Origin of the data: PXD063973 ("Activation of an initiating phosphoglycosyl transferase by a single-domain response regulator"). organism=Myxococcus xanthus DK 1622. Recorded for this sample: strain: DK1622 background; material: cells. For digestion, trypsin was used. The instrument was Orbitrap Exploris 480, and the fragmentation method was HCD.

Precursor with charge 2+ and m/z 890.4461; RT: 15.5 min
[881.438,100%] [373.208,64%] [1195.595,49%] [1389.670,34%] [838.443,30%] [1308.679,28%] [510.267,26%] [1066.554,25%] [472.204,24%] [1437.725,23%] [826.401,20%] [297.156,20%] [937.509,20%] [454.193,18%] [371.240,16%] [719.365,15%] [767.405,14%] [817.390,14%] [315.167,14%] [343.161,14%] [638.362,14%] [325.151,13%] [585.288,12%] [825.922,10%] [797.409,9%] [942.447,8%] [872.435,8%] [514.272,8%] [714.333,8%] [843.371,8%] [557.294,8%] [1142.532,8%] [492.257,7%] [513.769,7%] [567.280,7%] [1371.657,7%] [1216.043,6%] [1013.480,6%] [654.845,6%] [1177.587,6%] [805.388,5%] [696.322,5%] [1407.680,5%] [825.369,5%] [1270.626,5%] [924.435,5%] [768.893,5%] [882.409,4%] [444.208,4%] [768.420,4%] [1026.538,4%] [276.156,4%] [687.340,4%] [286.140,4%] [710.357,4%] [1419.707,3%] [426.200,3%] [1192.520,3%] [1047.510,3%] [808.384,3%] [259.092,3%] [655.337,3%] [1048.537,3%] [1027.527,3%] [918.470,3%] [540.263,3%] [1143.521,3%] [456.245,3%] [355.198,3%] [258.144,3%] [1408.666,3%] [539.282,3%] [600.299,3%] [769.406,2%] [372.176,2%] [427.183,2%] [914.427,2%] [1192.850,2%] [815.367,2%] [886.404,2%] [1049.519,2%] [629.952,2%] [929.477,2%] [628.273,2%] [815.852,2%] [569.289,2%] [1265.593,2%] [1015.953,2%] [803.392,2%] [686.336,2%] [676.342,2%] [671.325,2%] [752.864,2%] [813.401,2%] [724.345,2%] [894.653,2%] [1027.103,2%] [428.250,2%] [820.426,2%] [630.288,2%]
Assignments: {"y2 +EK": 276.156, "y3 +P": 373.208, "y4 +H": 510.267, "y5 +K": 638.362, "y6 +E": 767.405, "y7 +A": 838.443, "y8 +V": 937.509, "y9 +E": 1066.554, "y10 +E": 1195.595, "y11 +I": 1308.679, "y11++": 654.845, "y12 +E": 1437.725, "y12++": 719.365, "y13++ +V": 768.893, "y14++ +G": 797.409, "y15++ +G": 825.922, "b4": 343.161, "b5 +E": 472.204, "b6 +I": 585.288, "b7 +E": 714.333, "b8 +E": 843.371, "b9 +V": 942.447, "b10 +A": 1013.480, "b11 +E": 1142.532, "b12 +K": 1270.626, "b13 +H": 1407.680, "b14++ +P": 752.864, "b15++ +E": 817.390, "y2-H2O": 258.144, "y3-H2O": 355.198, "y4-H2O": 492.257, "y7-H2O": 820.426, "y9-H2O": 1048.537, "y9-NH3": 1049.519, "y10-H2O": 1177.587, "y12-H2O": 1419.707, "y12-H2O++": 710.357, "b4-H2O": 325.151, "b5-H2O": 454.193, "b6-H2O": 567.280, "b7-H2O": 696.322, "b8-H2O": 825.369, "b9-H2O": 924.435, "b13-H2O": 1389.670, "b15-H2O++": 808.384, "a4": 315.167, "a5": 444.208, "a6": 557.294, "a7": 686.336, "parent-H2O++": 881.438, "int EE": 259.092, "int GVE": 286.140, "int EIE": 372.176, "int VAEK": 428.250}
Peptide call: EGGVEIEEVAEKHPEK [0.90]
Theoretical neutral mass: 1778.8687 Da | Error: +5.0 ppm | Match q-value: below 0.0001 | From protein: Succinate--CoA ligase [ADP-forming] subunit beta (sucC, Q1D6I9) | Organism: Myxococcus xanthus | Residues whose order the peaks leave open: none